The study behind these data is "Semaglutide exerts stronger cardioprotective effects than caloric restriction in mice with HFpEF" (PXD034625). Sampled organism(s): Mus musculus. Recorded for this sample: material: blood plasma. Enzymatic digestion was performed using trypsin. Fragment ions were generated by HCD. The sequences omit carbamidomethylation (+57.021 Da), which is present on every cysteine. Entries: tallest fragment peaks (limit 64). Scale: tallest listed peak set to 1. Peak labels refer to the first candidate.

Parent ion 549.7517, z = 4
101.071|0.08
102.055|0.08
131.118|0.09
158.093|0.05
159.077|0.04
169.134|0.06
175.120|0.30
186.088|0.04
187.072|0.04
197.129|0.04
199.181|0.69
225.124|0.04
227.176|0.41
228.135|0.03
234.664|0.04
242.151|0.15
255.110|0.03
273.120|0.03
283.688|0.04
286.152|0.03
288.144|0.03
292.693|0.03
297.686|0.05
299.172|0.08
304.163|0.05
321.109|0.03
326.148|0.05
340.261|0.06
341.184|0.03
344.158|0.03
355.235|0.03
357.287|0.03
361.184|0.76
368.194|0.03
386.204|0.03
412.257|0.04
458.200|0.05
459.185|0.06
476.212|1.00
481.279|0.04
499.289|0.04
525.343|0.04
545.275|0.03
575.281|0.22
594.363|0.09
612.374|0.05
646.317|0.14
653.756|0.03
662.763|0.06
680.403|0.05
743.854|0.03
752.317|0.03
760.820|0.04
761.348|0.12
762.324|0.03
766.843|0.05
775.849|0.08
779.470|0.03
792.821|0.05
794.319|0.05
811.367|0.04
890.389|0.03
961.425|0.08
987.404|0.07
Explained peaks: no ion series assigned
Putative peptide: unknown